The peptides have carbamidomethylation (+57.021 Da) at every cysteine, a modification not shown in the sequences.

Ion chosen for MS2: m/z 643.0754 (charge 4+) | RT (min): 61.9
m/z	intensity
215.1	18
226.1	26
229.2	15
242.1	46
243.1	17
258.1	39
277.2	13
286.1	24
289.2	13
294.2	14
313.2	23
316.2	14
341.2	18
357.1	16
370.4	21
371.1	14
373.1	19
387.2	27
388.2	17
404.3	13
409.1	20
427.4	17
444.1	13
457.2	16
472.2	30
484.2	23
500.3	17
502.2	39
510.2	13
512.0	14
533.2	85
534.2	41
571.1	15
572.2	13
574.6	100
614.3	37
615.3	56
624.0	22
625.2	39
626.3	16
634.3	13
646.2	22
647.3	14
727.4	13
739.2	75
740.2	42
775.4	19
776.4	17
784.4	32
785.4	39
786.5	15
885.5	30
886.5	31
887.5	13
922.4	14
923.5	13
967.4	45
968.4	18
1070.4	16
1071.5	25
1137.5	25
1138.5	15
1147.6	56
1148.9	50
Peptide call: HGVESNDIDVAWVPGAFEIPFAAK
P(correct): 0.70
Alternatives: HGVDTNDIDVAWVPGAFEIPFAAK, 0.15
Neutral mass: 2568.272 Da
Peak identities (best match): 533.2 is y5; 739.2 is b7; 1147.6 is y11; 967.4 is b9; 740.2 is b7 13C; 534.2 is y5 13C; 1137.5 is b11; 484.2 is b9 2+; 646.2 is y6; 624.0 is y12 2+; 370.4 is b7 2+; 775.4 is y7; 968.4 is b9 13C; 294.2 is b3; 922.4 is y8; 510.2 is b5; 289.2 is y3

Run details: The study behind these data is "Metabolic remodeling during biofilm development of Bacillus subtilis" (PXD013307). The biological source of the sample is Bacillus subtilis subsp. subtilis NCIB 3610 = ATCC 6051 = DSM 10. Conditions of this sample: strain: NCIB 3610; material: pellicle biofilm cells; time: 32 h. Proteins were subjected to digestion with trypsin. Frag. method: HCD. Fragments were measured at unit resolution, so match them within 0.5 m/z.